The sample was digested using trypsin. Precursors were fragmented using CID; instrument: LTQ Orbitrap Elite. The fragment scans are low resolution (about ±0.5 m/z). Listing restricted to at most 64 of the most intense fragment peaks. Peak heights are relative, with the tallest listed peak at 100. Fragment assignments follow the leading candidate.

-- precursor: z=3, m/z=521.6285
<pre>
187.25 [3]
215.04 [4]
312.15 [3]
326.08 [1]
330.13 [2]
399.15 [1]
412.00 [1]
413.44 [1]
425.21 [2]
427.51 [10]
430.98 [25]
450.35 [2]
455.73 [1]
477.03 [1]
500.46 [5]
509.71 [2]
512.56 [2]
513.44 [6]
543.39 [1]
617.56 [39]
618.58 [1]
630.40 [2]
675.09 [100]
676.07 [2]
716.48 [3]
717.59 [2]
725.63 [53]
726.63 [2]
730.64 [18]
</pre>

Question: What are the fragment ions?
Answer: y8(2+) (427.51), y12(2+) (617.56), y13(2+) (675.09), y14(2+) (725.63), b2 (215.04), y14-H2O(2+) (716.48), a2 (187.25)

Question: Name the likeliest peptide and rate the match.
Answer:
1) ITDPALVAAAQLSHR	0.99